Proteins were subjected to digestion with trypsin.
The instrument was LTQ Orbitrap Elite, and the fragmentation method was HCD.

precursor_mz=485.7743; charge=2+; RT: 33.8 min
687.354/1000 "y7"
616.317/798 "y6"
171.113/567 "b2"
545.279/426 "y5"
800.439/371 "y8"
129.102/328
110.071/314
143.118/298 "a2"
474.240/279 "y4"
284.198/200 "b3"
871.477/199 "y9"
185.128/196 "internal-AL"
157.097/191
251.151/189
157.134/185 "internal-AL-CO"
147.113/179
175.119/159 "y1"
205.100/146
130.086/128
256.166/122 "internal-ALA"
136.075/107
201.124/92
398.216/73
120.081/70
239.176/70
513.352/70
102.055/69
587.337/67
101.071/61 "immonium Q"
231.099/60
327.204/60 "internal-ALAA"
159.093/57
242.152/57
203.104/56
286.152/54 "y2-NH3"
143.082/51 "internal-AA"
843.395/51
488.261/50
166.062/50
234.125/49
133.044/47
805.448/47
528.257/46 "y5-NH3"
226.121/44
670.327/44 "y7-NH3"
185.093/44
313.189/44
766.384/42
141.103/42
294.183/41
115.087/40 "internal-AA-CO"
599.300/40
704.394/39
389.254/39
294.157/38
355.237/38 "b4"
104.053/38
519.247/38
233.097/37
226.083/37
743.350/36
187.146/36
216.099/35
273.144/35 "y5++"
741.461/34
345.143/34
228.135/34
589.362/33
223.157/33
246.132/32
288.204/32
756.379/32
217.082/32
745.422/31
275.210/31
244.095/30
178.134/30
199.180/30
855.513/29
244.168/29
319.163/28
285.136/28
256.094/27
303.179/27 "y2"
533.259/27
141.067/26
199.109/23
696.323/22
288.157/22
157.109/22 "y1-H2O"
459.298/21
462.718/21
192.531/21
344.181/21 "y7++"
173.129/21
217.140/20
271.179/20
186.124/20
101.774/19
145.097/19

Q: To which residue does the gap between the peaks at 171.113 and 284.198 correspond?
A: The observed gap, 113.085, agrees with the residue mass of leucine or isoleucine (L/I), 113.084.

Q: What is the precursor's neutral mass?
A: 969.534 Da; that is (m/z − 1.00728) times 2.

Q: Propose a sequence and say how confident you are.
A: VALAAAGNQR [near certain]